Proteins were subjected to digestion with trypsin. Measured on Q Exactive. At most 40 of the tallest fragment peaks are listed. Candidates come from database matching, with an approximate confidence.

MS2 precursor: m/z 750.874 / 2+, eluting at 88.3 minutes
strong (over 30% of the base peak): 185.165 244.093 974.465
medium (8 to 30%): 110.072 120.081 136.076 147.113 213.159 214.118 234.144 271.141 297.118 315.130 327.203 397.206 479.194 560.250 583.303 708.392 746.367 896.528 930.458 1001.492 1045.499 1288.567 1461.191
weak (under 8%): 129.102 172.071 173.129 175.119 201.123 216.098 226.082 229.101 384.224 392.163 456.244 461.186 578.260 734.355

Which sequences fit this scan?
LVNEAPMYSVYSK, 99%

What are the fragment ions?
147.11,y1
234.14,y2
397.21,y3
583.30,y5
746.37,y6
974.47,y8
1045.50,y9
1288.57,y11
213.16,b2
327.20,b3
456.24,b4
129.10,y1-H2O
185.17,a2
214.12,int VN
216.10,int NE-CO
226.08,int NE-H2O
229.10,int PM
244.09,int NE
297.12,int NEA-H2O
315.13,int NEA
392.16,int PMY
479.19,int PMYS
578.26,int PMYSV
136.08,imm. Y

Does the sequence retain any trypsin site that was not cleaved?
The peptide contains none.

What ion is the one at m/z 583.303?
What appears at m/z 583.303 is y5, namely the last 5 residues (SVYSK), charge 1+.